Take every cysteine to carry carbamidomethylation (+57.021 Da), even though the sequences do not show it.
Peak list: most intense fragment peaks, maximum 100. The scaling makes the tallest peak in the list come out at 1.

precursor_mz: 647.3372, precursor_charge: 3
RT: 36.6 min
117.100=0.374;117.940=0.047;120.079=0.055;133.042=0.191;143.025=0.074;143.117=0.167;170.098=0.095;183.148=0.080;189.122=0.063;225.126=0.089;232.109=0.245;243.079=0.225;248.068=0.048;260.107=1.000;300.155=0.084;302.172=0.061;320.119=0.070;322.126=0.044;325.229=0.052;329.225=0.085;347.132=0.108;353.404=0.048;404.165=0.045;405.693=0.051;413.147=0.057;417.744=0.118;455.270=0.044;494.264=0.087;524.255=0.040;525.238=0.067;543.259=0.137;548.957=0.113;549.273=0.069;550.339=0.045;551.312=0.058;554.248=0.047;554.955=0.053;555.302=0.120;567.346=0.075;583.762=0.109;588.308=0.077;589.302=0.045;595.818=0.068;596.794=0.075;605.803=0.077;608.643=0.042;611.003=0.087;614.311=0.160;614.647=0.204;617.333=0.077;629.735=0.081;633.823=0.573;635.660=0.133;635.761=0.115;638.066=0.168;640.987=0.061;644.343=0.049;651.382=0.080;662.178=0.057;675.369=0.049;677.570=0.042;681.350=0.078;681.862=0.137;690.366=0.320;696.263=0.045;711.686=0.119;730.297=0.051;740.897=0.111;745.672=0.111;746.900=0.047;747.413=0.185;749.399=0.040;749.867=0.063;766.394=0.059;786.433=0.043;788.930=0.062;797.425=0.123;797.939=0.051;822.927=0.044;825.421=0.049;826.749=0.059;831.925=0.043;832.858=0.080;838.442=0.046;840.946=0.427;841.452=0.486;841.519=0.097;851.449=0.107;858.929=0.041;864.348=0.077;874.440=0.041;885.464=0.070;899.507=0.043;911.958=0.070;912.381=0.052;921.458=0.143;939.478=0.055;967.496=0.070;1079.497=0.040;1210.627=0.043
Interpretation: VCSTLLGLEEHLNALDR, 99%
Bond coverage: 9 of 16; Organism: Homo sapiens; Residues the ladder does not order: G7-E9, H11-L12, N13-R17
Ions assigned: 260.107 is b2; 633.823 is y11²⁺; 841.452 is y15²⁺ iso1; 840.946 is y15²⁺; 690.366 is y12²⁺; 232.109 is a2; 614.647 is y16³⁺ iso1; 133.042 is imm C(cam); 614.311 is y16³⁺; 543.259 is b5-H2O; 681.862 is y12-NH3²⁺; 797.425 is y14²⁺; 347.132 is b3; 300.155 is int. GLE; 681.350 is y12-H2O²⁺; 588.308 is y5; 596.794 is y10-NH3²⁺; 967.496 is y8; 911.958 is y16-H2O²⁺; 788.930 is y14-NH3²⁺; 302.172 is int. STL; 746.900 is y13²⁺; 838.442 is y7; 874.440 is b16-H2O²⁺; 1079.497 is y9-NH3

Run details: Origin (species): Homo sapiens. The sample: strain: HepaRG; material: differentiated HepaRG cells. Proteins were cut into peptides with trypsin. Data were collected on 6550 iFunnel Q-TOF LC/MS.